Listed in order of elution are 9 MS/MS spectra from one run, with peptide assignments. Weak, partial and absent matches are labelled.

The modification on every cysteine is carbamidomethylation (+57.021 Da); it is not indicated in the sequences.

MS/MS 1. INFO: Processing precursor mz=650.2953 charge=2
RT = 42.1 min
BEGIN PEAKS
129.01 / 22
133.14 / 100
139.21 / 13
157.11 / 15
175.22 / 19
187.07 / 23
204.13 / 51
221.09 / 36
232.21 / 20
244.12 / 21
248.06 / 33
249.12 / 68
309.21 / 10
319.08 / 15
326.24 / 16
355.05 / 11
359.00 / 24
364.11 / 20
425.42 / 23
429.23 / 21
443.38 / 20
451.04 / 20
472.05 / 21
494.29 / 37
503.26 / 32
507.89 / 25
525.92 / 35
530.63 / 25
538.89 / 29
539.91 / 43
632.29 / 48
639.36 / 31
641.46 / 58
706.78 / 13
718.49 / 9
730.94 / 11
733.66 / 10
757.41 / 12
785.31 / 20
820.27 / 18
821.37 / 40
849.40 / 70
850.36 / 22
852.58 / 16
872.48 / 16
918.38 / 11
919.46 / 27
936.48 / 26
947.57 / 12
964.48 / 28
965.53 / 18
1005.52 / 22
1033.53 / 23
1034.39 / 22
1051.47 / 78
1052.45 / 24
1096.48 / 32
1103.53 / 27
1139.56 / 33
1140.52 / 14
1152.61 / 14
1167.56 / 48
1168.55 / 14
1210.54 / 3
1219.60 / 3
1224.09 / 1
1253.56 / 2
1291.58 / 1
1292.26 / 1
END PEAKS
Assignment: M[Oxidation]TSFRPISCAN [very strong, 99%]
Formula: C53H86N16O18S2 | Backbone bonds with an ion: 8 of 10 | Taxon: Danio rerio | Observed mass: 1298.576 Da
Ions assigned: 133.14 -> y1 | 187.07 -> y2-NH3 | 204.13 -> y2 | 221.09 -> a2 | 249.12 -> b2 | 364.11 -> y3 | 425.42 -> b7++ | 451.04 -> y4 | 639.36 -> b5 | 641.46 -> precursor-H2O++ | 849.40 -> b7 | 850.36 -> b7 isotope | 918.38 -> b8-H2O | 919.46 -> b8-NH3 | 936.48 -> b8 | 964.48 -> y8 | 965.53 -> y8 isotope | 1033.53 -> y9-H2O | 1051.47 -> y9 | 1052.45 -> y9 isotope | 1096.48 -> b9 | 1152.61 -> y10 | 1167.56 -> b10 | 1168.55 -> b10 isotope

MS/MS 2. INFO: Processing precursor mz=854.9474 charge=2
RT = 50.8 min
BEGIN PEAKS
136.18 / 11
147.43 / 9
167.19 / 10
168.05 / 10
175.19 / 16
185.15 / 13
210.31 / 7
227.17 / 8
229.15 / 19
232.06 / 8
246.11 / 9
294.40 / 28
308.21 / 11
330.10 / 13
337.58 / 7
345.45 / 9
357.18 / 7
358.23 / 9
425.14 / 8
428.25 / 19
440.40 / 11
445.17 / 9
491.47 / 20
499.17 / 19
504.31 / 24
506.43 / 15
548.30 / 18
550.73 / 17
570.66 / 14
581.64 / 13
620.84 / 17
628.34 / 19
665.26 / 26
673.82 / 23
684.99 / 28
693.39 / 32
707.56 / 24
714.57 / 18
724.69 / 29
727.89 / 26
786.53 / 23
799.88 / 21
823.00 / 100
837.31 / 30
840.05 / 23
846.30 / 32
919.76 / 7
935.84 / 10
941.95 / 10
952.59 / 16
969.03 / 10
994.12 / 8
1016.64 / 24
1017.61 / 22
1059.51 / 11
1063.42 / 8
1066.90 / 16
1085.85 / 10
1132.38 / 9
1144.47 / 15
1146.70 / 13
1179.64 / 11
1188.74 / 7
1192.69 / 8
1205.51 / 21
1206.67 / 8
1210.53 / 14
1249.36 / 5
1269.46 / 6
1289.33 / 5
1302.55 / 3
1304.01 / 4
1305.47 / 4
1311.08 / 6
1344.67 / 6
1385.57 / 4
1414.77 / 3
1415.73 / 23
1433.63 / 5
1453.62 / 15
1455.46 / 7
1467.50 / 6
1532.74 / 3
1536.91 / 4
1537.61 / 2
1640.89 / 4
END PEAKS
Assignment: [Delta:H(2)C(2)]-VMGNAGHPSSLKPIM[Oxidation]K [strong, 90%]
Backbone bonds with an ion: 7 of 15 | Observed mass: 1707.880 Da
Ions assigned: 229.15 -> a2 | 428.25 -> b4 | 499.17 -> b5 | 504.31 -> y4 | 665.26 -> a7 | 693.39 -> b7 | 846.30 -> precursor-H2O++ | 919.76 -> y8 | 1016.64 -> y9 | 1059.51 -> b11-H2O | 1188.74 -> b12-NH3 | 1192.69 -> y11-H2O | 1205.51 -> b12 | 1206.67 -> b12 isotope | 1302.55 -> b13 | 1415.73 -> b14

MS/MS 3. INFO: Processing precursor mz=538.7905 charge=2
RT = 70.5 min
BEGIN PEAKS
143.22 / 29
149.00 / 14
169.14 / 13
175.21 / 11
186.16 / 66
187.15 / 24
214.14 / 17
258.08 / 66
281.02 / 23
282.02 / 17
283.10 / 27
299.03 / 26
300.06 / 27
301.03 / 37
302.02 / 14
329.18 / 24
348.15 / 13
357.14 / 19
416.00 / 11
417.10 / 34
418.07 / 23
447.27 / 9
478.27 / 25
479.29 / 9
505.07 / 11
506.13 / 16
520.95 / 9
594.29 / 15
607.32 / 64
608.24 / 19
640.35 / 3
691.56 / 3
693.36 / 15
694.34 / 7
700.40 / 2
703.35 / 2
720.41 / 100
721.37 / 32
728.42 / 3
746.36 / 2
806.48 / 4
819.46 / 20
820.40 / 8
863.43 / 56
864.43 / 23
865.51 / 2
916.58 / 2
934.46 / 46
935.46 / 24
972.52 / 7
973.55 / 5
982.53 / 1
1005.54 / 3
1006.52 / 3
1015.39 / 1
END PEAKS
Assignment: AADVIEFGVR [very strong, 99%]
Formula: C48H77N13O15 | Backbone bonds with an ion: 8 of 9 | Observed mass: 1075.566 Da
Ions assigned: 143.22 -> b2 | 175.21 -> y1 | 258.08 -> b3 | 329.18 -> a4 | 357.14 -> b4 | 478.27 -> y4 | 479.29 -> y4 isotope | 607.32 -> y5 | 608.24 -> y5 isotope | 703.35 -> y6-NH3 | 720.41 -> y6 | 721.37 -> y6 isotope | 728.42 -> b7-H2O | 746.36 -> b7 | 819.46 -> y7 | 820.40 -> y7 isotope | 916.58 -> y8-H2O | 934.46 -> y8 | 935.46 -> y8 isotope | 1005.54 -> y9

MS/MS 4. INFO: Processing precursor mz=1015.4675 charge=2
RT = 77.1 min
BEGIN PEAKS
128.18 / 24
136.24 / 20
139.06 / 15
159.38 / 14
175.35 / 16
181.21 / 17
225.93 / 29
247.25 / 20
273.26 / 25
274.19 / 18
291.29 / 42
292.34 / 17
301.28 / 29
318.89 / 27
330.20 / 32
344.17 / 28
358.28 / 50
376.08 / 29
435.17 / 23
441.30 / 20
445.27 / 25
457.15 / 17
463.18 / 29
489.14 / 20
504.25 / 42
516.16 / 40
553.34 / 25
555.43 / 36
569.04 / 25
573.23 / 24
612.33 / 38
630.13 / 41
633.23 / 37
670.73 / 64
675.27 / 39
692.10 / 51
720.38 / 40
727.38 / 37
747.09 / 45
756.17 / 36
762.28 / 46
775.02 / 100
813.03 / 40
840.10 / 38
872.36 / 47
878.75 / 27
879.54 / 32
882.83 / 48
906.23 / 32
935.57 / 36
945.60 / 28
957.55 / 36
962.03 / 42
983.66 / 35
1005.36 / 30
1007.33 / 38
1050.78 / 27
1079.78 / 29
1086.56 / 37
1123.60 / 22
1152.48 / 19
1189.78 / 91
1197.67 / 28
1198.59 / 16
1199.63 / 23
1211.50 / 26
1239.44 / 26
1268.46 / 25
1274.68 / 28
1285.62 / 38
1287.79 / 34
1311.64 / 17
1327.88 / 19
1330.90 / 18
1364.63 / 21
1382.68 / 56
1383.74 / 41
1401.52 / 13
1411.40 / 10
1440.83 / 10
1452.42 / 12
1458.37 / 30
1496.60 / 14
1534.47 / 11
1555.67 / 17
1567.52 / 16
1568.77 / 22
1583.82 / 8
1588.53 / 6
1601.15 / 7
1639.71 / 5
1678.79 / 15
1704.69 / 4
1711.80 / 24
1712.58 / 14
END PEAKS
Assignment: [Acetyl]-LYGSAGGPPPEEAEEKDEL [very weak, 25%]
Observed mass: 2028.920 Da
Ions assigned: 128.18 -> a1 | 136.24 -> immonium Y | 291.29 -> a2 | 301.28 -> b2-H2O | 376.08 -> y3 or b3 | 435.17 -> a4 | 445.27 -> b4-H2O | 463.18 -> b4 | 504.25 -> y4 | 516.16 -> b5-H2O | 573.23 -> b6-H2O | 630.13 -> b7-H2O | 633.23 -> y5 | 692.10 -> y12++ | 720.38 -> y13++ | 727.38 -> b8-H2O | 762.28 -> y6 | 1007.33 -> precursor-NH3++ | 1197.67 -> b12 | 1198.59 -> b12 isotope | 1268.46 -> b13 or y11-NH3 | 1285.62 -> y11 | 1364.63 -> y12-H2O | 1382.68 -> y12 | 1383.74 -> y12 isotope | 1496.60 -> y14 | 1567.52 -> y15 | 1711.80 -> y17

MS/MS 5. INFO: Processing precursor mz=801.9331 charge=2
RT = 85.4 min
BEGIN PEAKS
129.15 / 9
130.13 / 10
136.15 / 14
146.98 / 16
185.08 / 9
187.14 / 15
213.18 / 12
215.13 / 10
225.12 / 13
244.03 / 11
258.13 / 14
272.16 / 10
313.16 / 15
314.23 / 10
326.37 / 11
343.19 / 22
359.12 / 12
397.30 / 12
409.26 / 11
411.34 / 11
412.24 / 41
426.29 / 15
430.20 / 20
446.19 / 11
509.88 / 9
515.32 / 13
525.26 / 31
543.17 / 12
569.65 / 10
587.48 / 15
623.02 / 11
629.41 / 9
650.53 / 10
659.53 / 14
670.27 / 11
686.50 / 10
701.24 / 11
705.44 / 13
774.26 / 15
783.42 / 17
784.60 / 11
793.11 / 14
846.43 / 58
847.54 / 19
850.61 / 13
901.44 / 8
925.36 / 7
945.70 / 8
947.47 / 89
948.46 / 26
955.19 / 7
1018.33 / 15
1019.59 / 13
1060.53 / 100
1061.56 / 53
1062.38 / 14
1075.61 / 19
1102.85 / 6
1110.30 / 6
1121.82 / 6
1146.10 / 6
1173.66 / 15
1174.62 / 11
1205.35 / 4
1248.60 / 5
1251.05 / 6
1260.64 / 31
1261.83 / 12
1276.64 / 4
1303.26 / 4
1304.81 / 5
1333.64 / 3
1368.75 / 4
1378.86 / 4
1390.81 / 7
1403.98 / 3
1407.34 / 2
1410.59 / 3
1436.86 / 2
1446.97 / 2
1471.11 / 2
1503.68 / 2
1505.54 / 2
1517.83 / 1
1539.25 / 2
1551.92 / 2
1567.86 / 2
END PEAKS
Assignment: VDQSILTGES[Formyl]VSVLK [weak, 40%]; alternatively VDQSILTGES[Formyl]VSVIK [weak, 40%]
Observed mass: 1601.852 Da
Ions assigned for the first candidate: 129.15 -> y1-H2O | 130.13 -> y1-NH3 | 146.98 -> y1 | 187.14 -> a2 | 215.13 -> b2 | 343.19 -> b3 | 359.12 -> y3 | 412.24 -> b4-H2O | 430.20 -> b4 | 446.19 -> y4 | 515.32 -> a5 | 525.26 -> b5-H2O | 543.17 -> b5 | 587.48 -> y11++ | 793.11 -> precursor-H2O++ | 846.43 -> y8 | 847.54 -> y8 isotope | 925.36 -> b9-H2O | 947.47 -> y9 | 948.46 -> y9 isotope | 1060.53 -> y10 | 1061.56 -> y10 isotope | 1173.66 -> y11 | 1174.62 -> y11 isotope | 1260.64 -> y12 | 1261.83 -> y12 isotope | 1503.68 -> y14

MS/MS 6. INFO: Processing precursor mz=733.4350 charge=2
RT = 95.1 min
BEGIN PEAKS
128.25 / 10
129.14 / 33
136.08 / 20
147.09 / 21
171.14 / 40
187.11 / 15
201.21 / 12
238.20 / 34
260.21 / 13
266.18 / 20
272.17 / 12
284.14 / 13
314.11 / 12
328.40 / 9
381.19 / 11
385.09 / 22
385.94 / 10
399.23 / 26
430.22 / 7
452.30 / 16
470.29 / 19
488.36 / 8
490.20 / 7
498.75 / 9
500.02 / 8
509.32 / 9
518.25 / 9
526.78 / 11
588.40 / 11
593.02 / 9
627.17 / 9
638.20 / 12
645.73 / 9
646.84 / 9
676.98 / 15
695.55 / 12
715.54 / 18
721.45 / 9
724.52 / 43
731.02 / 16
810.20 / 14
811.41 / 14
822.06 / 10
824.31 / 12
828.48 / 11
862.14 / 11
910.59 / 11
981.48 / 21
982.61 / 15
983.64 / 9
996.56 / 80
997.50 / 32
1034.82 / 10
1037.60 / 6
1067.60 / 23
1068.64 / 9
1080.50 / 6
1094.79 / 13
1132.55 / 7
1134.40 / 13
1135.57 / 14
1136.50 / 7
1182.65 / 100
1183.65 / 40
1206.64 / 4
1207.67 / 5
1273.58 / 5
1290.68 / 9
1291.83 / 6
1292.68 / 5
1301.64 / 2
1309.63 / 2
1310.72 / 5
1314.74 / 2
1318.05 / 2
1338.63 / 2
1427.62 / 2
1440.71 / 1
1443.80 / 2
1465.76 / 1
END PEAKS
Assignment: [Acetyl]-IKDAPAQIVEVLK [strong, 85%]
Formula: C67H116N16O20 | Backbone bonds with an ion: 8 of 12 | Taxon: Danio rerio | Observed mass: 1464.855 Da
Ions assigned: 129.14 -> y1-H2O | 147.09 -> y1 | 260.21 -> y2 | 266.18 -> b2-H2O | 284.14 -> b2 | 381.19 -> b3-H2O | 399.23 -> b3 | 452.30 -> b4-H2O | 470.29 -> b4 | 488.36 -> y4 | 498.75 -> y9++ | 638.20 -> b6 | 724.52 -> precursor-H2O++ | 828.48 -> y7 | 996.56 -> y9 | 997.50 -> y9 isotope | 1067.60 -> y10 | 1068.64 -> y10 isotope | 1182.65 -> y11 | 1183.65 -> y11 isotope | 1206.64 -> b11 | 1301.64 -> b12-H2O | 1310.72 -> y12

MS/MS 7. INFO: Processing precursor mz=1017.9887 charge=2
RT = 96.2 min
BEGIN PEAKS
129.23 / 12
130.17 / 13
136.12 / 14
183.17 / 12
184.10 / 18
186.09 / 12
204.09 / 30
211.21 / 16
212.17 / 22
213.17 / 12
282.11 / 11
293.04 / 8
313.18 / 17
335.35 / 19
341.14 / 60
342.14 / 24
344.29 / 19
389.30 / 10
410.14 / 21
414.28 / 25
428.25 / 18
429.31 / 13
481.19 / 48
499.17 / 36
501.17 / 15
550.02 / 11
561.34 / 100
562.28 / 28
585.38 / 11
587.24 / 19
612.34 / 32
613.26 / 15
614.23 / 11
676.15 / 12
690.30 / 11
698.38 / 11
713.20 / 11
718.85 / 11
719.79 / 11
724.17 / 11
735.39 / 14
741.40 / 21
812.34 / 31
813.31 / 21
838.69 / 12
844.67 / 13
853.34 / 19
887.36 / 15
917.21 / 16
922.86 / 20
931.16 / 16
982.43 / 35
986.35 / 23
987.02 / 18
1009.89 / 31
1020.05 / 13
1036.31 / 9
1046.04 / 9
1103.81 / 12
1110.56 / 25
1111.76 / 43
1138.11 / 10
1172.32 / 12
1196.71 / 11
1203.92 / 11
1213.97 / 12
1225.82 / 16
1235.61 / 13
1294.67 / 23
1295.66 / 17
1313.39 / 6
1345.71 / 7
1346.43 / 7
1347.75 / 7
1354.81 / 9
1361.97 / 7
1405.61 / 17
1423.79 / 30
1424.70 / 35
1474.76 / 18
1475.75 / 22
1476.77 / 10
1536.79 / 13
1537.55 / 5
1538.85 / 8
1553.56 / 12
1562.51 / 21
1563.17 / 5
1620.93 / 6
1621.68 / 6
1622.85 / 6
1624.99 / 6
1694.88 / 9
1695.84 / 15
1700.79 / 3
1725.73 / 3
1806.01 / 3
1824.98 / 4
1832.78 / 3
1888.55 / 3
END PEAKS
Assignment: [Delta:H(2)C(2)]-NAESAIEALKEYEPEMGK [strong, 90%]
Backbone bonds with an ion: 14 of 17 | Observed mass: 2033.963 Da
Ions assigned: 129.23 -> y1-H2O | 130.17 -> y1-NH3 | 136.12 -> immonium Y | 184.10 -> a2 | 186.09 -> y2-H2O | 204.09 -> y2 | 212.17 -> b2 | 313.18 -> a3 | 335.35 -> y3 | 341.14 -> b3 | 410.14 -> b4-H2O | 428.25 -> b4 | 481.19 -> b5-H2O | 499.17 -> b5 | 561.34 -> y5 | 562.28 -> y5 isotope | 612.34 -> b6 | 613.26 -> b6 isotope | 690.30 -> y6 | 741.40 -> b7 | 812.34 -> b8 | 813.31 -> b8 isotope | 853.34 -> y7 | 982.43 -> y8 | 1009.89 -> precursor-NH3++ | 1110.56 -> y9 | 1294.67 -> y11 | 1295.66 -> y11 isotope | 1345.71 -> b12 | 1423.79 -> y12 | 1474.76 -> b13 | 1536.79 -> y13 | 1694.88 -> y15 | 1700.79 -> b15 | 1806.01 -> y16-H2O

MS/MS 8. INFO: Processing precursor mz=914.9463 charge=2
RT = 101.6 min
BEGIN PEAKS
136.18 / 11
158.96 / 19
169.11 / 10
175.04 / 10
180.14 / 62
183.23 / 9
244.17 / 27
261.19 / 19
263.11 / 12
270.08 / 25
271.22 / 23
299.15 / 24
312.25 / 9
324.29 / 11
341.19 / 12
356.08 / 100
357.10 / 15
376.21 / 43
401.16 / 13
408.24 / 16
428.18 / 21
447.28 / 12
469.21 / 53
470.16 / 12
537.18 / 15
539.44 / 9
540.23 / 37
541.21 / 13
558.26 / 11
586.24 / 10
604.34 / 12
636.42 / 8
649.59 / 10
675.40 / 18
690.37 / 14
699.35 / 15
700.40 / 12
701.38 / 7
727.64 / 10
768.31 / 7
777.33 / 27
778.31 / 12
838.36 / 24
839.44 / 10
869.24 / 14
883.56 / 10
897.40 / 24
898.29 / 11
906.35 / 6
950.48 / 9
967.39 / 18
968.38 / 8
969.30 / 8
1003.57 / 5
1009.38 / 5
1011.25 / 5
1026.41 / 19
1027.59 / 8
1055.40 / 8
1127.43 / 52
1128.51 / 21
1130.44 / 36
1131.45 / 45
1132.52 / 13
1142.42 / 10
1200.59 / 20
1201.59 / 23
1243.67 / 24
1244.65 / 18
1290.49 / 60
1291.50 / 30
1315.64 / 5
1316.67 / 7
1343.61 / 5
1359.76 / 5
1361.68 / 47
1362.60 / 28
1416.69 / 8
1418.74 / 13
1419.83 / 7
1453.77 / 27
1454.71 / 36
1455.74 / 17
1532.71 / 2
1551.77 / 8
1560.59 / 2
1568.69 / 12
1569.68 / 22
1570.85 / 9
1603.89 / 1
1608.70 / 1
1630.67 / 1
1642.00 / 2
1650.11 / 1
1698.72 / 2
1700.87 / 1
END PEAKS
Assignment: LM[Oxidation]DPLLYEYAGTW[Oxidation]PK [moderate, 70%]
Observed mass: 1827.878 Da
Ions assigned: 136.18 -> immonium Y | 244.17 -> y2 | 261.19 -> b2 | 376.21 -> b3 | 428.18 -> y3-H2O | 558.26 -> a5 | 586.24 -> b5 | 604.34 -> y5 | 675.40 -> y6 | 699.35 -> b6 | 727.64 -> y12++ | 838.36 -> y7 | 839.44 -> y7 isotope | 950.48 -> y8-NH3 | 967.39 -> y8 | 968.38 -> y8 isotope | 1130.44 -> y9 | 1243.67 -> y10 | 1244.65 -> y10 isotope | 1453.77 -> y12 | 1551.77 -> y13-NH3 | 1568.69 -> y13

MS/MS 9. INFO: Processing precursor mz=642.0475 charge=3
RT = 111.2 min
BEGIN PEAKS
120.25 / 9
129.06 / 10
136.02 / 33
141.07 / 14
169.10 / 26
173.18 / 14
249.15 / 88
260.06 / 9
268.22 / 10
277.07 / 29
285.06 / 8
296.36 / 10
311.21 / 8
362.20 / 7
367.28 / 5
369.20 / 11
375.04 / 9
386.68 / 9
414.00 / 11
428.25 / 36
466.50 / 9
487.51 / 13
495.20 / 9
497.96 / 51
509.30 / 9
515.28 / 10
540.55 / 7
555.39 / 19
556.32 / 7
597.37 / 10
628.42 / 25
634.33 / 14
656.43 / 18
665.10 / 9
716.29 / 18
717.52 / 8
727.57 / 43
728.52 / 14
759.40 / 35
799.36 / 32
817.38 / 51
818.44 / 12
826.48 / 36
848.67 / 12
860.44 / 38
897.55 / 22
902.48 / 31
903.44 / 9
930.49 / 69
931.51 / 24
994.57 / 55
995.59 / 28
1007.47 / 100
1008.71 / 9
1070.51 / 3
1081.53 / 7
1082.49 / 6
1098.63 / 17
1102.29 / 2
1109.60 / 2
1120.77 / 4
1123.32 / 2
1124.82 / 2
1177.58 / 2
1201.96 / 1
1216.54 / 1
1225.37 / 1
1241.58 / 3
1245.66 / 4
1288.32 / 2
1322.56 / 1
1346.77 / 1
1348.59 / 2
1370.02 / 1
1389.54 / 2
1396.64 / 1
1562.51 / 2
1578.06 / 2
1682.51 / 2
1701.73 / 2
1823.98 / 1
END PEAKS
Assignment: RW[Dioxidation]LLDTLPAVATPVVLK [strong, 85%]
Formula: C90H150N22O24 | Backbone bonds with an ion: 10 of 16 | Taxon: Danio rerio | Observed mass: 1923.121 Da
Ions assigned: 129.06 -> a1 or y1-H2O | 260.06 -> y2 | 375.04 -> b2 | 414.00 -> y8++ | 497.96 -> y10++ | 555.39 -> y5 | 556.32 -> y5 isotope | 656.43 -> y6 | 716.29 -> b5 | 727.57 -> y7 | 728.52 -> y7 isotope | 799.36 -> b6-H2O | 817.38 -> b6 | 818.44 -> b6 isotope | 826.48 -> y8 | 897.55 -> y9 | 902.48 -> a7 | 930.49 -> b7 | 931.51 -> b7 isotope | 994.57 -> y10 | 995.59 -> y10 isotope | 1081.53 -> b9-NH3 | 1098.63 -> b9

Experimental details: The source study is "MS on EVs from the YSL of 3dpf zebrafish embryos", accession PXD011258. Organism: Danio rerio. The sample: material: extracellular vesicles. The proteins had been digested by trypsin. Fragmentation by HCD; spectra measured on LTQ Orbitrap. Expect fragment mass errors of up to 0.5 m/z.